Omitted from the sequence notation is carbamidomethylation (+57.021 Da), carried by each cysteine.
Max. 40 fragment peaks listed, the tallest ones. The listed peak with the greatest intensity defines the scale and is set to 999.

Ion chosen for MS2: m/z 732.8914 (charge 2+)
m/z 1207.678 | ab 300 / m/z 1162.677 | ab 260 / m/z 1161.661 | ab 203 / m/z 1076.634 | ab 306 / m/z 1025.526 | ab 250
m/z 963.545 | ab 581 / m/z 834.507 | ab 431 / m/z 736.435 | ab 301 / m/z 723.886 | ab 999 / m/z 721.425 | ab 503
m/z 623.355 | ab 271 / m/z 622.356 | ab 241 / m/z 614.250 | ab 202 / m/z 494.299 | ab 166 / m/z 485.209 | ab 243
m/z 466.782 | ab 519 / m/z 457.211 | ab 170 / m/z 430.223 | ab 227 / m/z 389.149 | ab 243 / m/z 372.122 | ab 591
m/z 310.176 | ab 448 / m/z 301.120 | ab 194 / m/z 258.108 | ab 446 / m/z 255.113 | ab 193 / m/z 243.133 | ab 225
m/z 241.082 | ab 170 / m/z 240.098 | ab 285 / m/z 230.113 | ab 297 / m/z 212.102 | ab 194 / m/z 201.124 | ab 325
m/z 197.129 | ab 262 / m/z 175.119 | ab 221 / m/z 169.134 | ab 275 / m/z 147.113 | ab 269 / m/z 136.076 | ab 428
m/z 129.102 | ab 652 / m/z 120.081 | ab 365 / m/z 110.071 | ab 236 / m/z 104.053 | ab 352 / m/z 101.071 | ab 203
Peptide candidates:
  QEMLEIVQAIYK - 99%
Elemental formula: C66H109N15O20S
Calculated monoisotopic mass: 1463.7694 Da
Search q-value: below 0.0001
Protein: EF-hand domain-containing protein (NEMVEDRAFT_v1g228321, A7RMB4)
Organism: Nematostella vectensis
Precursor neutral mass: 1463.768 Da
Order taken from the database: Q1-E2, A9-I10
Annotated peaks:
101.07: a1+
104.05: imm. M
129.10: y1-H2O+
136.08: imm. Y
147.11: y1+
230.11: a2+
240.10: b2-H2O+
241.08: b2-NH3+
243.13: internal LE
258.11: b2+
310.18: y2+
372.12: b3-NH3+
389.15: b3+
485.21: b4-NH3+
494.30: y4+
614.25: b5-NH3+
622.36: y5+
721.43: y6+
723.89: p-H2O++
834.51: y7+
963.55: y8+
1076.63: y9+
1207.68: y10+

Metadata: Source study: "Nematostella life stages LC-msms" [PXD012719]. The sample originates from Nematostella vectensis. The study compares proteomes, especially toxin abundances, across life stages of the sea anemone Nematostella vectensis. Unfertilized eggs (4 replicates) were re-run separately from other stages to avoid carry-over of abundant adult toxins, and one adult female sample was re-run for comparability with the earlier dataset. The peptides come from proteins digested with trypsin. These are HCD spectra acquired on Q Exactive.